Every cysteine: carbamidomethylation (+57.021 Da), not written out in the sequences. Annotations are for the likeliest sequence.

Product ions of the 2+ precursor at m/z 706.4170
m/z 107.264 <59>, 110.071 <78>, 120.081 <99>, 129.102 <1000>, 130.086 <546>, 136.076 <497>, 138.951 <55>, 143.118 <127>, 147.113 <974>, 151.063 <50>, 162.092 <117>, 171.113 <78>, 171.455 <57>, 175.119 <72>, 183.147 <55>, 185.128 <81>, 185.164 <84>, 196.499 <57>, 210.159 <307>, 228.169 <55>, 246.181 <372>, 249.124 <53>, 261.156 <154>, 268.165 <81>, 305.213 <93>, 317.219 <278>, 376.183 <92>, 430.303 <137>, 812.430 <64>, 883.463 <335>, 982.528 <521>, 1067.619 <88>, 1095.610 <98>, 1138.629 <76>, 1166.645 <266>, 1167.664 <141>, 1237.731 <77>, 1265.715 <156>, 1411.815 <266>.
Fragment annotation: 147.113 = y1 +K | 246.181 = y2 +V | 317.219 = y3 +A | 430.303 = y4 +L | 812.430 = b7 | 883.463 = b8 +A | 982.528 = b9 +V | 1095.610 = b10 +L | 1166.645 = b11 +A | 1265.715 = b12 +V | 129.102 = y1-H2O | 130.086 = y1-NH3 | 228.169 = y2-H2O | 1067.619 = a10 | 1237.731 = a12 | 143.118 = int VA-CO | 171.113 = int VA | 185.128 = int AL
Possible sequences:
1) EALRDQVAVLAVK	99%
PTMs: none; Formula: C62H110N18O19; Calculated mass: 1410.8195 Da; Mass error: -0.0 ppm; Explained intensity: 67%; Cleavages seen: 6 of 12; Protein match: ATP synthase subunit b (atpF, Q0K5M3); Position in protein: 118-130; Precursor neutral mass: 1410.819 Da; Order not fixed by the main ion series: E1-V7

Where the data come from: The sample is from Cupriavidus necator H16. Digestion of the proteins employed trypsin. Instrument: Q Exactive HF. Where isotope peaks gave a fragment's charge, it was converted to its singly charged m/z.